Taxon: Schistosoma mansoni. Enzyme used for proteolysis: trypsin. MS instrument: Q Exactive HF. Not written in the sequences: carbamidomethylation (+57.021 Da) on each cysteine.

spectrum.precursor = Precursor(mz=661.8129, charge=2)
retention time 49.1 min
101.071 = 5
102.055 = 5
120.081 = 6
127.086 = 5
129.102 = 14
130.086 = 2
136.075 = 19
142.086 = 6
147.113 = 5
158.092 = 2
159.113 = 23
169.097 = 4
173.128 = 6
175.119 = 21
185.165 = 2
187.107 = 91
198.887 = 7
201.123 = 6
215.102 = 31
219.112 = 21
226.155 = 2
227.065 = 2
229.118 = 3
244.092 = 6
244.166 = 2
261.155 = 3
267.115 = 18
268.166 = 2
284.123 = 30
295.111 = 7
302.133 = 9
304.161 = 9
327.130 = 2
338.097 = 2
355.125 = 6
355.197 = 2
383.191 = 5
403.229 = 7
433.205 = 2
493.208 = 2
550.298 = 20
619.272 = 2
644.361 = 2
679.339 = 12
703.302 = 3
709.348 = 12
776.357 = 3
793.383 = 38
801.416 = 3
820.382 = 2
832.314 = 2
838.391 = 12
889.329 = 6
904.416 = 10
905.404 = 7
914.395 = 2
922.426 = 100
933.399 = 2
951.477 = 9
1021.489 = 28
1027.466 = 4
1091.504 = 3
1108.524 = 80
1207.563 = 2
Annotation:
  102.055 imm(E)
  120.081 imm(F)
  158.092 y1-NH3
  175.119 y1
  187.107 a2
  201.123 internal VE-CO
  215.102 b2
  229.118 internal VE
  244.092 internal EN
  284.123 b3-H2O
  302.133 b3
  304.161 y2
  383.191 b4-H2O
  403.229 y3
  550.298 y4
  679.339 y5
  776.357 y6-NH3
  793.383 y6
  904.416 y7-H2O
  905.404 y7-NH3
  922.426 y7
  1021.489 y8
  1091.504 y9-NH3
  1108.524 y9
Match: DVSVENEFVER, confident
Elemental formula: C56H87N15O22
Precursor error: -2.8 ppm
Matched intensity: 69%
Bonds covered: 9 of 10
Measured neutral mass: 1321.611 Da
Order not fixed by the main ion series: D1-V2